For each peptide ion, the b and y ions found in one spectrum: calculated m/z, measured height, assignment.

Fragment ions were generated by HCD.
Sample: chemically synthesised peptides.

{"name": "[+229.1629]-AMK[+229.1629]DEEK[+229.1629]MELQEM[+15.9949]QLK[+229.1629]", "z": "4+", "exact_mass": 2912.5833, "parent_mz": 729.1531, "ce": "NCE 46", "ions": {"376.276": [1000, "y(1)"],"489.360": [490, "y(2)"],"452.770": [410, "b(4)(2+)"],"301.207": [320, "b(1)"],"593.991": [300, "b(9)(3+)"],"584.665": [230, "y(10)(3+)"],"617.418": [210, "y(3)"],"581.813": [160, "b(6)(2+)"],"432.248": [140, "b(2)"],"904.533": [140, "b(4)"],"674.372": [120, "b(11)(3+)"],"890.483": [120, "b(9)(2+)"],"517.291": [110, "b(5)(2+)"],"550.977": [90, "b(8)(3+)"],"567.823": [90, "y(7)(2+)"],"631.686": [80, "b(10)(3+)"],"760.442": [80, "b(7)(2+)"],"507.297": [70, "b(7)(3+)"],"1162.618": [70, "b(6)"],"825.962": [60, "b(8)(2+)"],"947.025": [60, "b(10)(2+)"],"717.386": [50, "b(12)(3+)"],"1033.575": [50, "b(5)"],"1011.054": [40, "b(11)(2+)"],"1134.639": [40, "y(7)"],"395.257": [20, "b(3)(2+)"],"789.506": [20, "b(3)"],"893.496": [20, "y(5)"],"1075.576": [20, "b(12)(2+)"],"1263.682": [20, "y(8)"]}}

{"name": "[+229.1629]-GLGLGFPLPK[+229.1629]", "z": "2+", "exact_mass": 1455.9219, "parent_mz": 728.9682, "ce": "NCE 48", "ions": {"473.328": [1000, "y(2)"],"627.403": [560, "b(5)"],"457.297": [480, "b(3)"],"287.192": [390, "b(1)"],"570.381": [260, "b(4)"],"376.276": [230, "y(1)"],"400.276": [230, "b(2)"],"774.471": [230, "b(6)"],"683.465": [120, "y(4)"],"586.413": [40, "y(3)"],"830.534": [20, "y(5)"],"871.524": [20, "b(7)"],"984.608": [20, "b(8)"]}}

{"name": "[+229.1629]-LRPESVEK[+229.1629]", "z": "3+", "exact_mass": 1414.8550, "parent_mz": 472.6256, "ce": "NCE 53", "ions": {"343.254": [1000, "b(1)"],"376.276": [919, "y(1)"],"505.318": [468, "y(2)"],"253.163": [290, "y(2)(2+)"],"363.229": [194, "b(4)(2+)"],"250.181": [129, "b(2)(2+)"],"406.745": [97, "b(5)(2+)"],"499.355": [97, "b(2)"],"604.387": [81, "y(3)"],"691.419": [81, "y(4)"],"725.451": [81, "b(4)"],"820.461": [32, "y(5)"],"917.514": [32, "y(6)"],"812.483": [16, "b(5)"]}}

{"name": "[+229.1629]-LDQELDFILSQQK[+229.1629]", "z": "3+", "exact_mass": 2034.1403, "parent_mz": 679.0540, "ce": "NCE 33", "ions": {"943.493": [1000, "b(6)"],"504.334": [970, "y(2)"],"719.425": [920, "y(4)"],"376.276": [900, "y(1)"],"1090.562": [780, "b(7)"],"832.509": [460, "y(5)"],"715.382": [410, "b(4)"],"632.393": [390, "y(3)"],"1203.646": [280, "b(8)"],"586.340": [120, "b(3)"],"828.466": [120, "b(5)"],"458.281": [110, "b(2)"],"360.216": [70, "y(4)(2+)"],"316.700": [60, "y(3)(2+)"],"1316.730": [60, "b(9)"],"416.758": [50, "y(5)(2+)"],"343.254": [40, "b(1)"],"252.671": [20, "y(2)(2+)"]}}

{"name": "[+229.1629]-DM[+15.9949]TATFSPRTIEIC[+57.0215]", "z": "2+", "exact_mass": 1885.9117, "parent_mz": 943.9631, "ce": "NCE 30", "ions": {"798.400": [1000, "b(12)(2+)"],"345.197": [896, "b(1)"],"854.943": [632, "b(13)(2+)"],"179.048": [368, "y(1)"],"888.461": [333, "y(7)"],"1294.646": [333, "y(11)"],"999.465": [276, "b(7)"],"975.493": [241, "y(8)"],"1122.561": [230, "y(9)"],"1223.609": [207, "y(10)"],"292.133": [195, "y(2)"],"1395.694": [172, "y(12)"],"492.233": [126, "b(2)"],"664.317": [126, "b(4)"],"593.280": [115, "b(3)"],"765.365": [115, "b(5)"],"626.813": [103, "b(9)(2+)"],"677.337": [80, "b(10)(2+)"],"733.879": [69, "b(11)(2+)"],"1542.729": [57, "y(13)"],"421.175": [34, "y(3)"],"791.408": [34, "y(6)"]}}

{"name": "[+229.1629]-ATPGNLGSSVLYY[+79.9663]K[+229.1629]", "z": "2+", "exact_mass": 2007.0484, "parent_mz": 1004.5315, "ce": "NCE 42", "ions": {"301.207": [1000, "b(1)"],"402.255": [770, "b(2)"],"376.276": [490, "y(1)"],"670.372": [380, "b(5)"],"782.369": [300, "y(3)"],"619.305": [290, "y(2)"],"895.453": [230, "y(4)"],"1014.542": [110, "b(9)"],"556.329": [90, "b(4)"],"927.510": [80, "b(8)"],"783.456": [70, "b(6)"],"1113.610": [70, "b(10)"],"840.478": [60, "b(7)"],"994.521": [60, "y(5)"],"1226.694": [60, "b(11)"],"1081.553": [50, "y(6)"],"1225.607": [50, "y(8)"],"1168.585": [30, "y(7)"],"1338.691": [20, "y(9)"],"1606.808": [20, "y(12)"]}}